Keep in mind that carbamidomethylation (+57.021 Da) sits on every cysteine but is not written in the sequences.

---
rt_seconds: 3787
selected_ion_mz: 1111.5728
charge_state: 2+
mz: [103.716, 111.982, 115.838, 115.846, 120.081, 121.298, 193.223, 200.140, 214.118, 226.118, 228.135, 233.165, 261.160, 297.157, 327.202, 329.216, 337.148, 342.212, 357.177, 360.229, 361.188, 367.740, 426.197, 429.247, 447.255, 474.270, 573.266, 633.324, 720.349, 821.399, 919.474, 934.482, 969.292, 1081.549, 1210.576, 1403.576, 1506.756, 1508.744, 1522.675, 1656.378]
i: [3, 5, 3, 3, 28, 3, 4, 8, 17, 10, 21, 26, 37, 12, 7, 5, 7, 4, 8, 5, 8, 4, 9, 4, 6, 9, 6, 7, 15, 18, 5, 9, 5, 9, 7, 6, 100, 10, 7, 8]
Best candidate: LFVNLEPQAEFLTSGENSVK
Probability: 99%
PTMs: none
Elemental formula: C100H156N24O33
Monoisotopic mass: 2221.1267 Da
Mass error: +2.0 ppm
Explained intensity: 60%
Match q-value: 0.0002
Source protein: Alpha-2-macroglobulin domain-containing protein (TPE_2584, S6A540)
Location: 731-750
Annotation:
mz,ion
120.081,F immonium
200.140,internal NL-CO
214.118,internal VN
226.118,internal PQ
228.135,internal NL
233.165,a2
261.160,b2
297.157,internal PQA
327.202,internal VNL
357.177,internal NLE
360.229,b3
361.188,internal FVN
426.197,internal EPQA
429.247,y4-H2O
447.255,y4
474.270,b4
573.266,internal PQAEF
633.324,y6
720.349,y7
821.399,y8
934.482,y9
1081.549,y10

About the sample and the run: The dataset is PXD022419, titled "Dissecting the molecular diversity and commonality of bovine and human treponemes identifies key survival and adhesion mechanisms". The sample: organism: Treponema pedis; material: cell pellet. Proteins were digested with trypsin. MS used: Q Exactive.